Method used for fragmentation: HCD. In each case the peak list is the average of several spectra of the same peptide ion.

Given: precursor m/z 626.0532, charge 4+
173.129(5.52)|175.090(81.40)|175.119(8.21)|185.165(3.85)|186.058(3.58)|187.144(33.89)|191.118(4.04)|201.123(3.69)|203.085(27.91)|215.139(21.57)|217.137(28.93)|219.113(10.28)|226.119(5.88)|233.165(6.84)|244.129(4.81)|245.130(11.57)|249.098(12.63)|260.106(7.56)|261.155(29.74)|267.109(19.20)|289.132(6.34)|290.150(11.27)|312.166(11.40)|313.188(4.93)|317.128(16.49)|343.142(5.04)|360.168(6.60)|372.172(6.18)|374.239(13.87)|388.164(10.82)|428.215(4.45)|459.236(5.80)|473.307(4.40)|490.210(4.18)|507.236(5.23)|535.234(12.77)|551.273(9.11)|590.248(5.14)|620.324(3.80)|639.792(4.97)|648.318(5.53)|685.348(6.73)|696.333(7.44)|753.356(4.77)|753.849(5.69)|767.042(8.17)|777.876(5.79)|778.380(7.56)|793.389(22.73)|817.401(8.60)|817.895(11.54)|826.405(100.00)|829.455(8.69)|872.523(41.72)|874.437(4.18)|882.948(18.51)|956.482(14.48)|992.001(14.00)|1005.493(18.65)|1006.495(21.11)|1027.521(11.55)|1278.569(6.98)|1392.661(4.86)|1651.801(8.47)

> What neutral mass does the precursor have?
Neutral mass: 2500.184 Da; formula: (m/z − 1.00728) × 4.

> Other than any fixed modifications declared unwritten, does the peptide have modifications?
Nope.

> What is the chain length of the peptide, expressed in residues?
It contains 23 residues.

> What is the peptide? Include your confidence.
AMGGMAAFIPSKDEEHNNQVLNK (99%)

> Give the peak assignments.
826.405 [y14²⁺] | 175.090 [a2] | 261.155 [y2] | 203.085 [b2] | 267.109 [internal-EH] | 882.948 [y15²⁺] | 317.128 [b4] | 956.482 [y16²⁺] | 992.001 [y17²⁺] | 374.239 [y3] | 249.098 [internal-EH-H2O] | 1027.521 [y18²⁺] | 817.895 [y14-NH3²⁺] | 290.150 [internal-AAF] | 219.113 [internal-AF] | 551.273 [y14³⁺] | 829.455 [y7] | 817.401 [y14-H2O²⁺] | 1651.801 [y14] | 767.042 [y21³⁺] | 260.106 [b3] | 778.380 [y13²⁺ iso1] | 685.348 [y18³⁺] | 289.132 [a4] | 777.876 [y13²⁺] | 590.248 [b7] | 313.188 [internal-PSK] | 244.129 [y2-NH3] | 428.215 [internal-PSKD] | 473.307 [y4] | 874.437 [y15-NH3²⁺] | 191.118 [internal-AF-CO]

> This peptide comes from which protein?
Malate synthase A (aceB, P08997), residues 326 to 348.

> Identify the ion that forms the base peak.
m/z 826.405: y14²⁺, the last 14 residues (PSKDEEHNNQVLNK), charge 2+.